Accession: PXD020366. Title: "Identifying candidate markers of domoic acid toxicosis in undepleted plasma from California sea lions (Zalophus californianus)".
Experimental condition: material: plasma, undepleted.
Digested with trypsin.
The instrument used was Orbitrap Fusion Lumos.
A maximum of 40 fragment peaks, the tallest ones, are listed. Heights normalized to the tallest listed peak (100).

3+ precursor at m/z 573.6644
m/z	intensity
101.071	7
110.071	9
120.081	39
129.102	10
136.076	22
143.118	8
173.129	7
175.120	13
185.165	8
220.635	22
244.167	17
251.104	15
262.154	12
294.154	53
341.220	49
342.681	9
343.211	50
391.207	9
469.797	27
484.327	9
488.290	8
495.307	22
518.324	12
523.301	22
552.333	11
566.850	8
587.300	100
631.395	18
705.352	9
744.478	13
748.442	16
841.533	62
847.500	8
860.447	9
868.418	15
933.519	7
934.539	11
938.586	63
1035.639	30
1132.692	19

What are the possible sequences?
RSVPM(+15.99)PPPPLFVLPR, probability 0.98

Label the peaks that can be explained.
imm. F 120.081
y1 175.120
b4^2 220.635
b5^2 294.154
b6^2 342.681
b3 343.211
b7^2 391.207
y8^2 469.797
y4 484.327
y9^2 518.324
b5-64 523.301
precursor-64^3 552.333
y10^2 566.850
b5 587.300
y5 631.395
y6 744.478
y7 841.533
b8-18 860.447
y8 938.586
y9 1035.639
y10 1132.692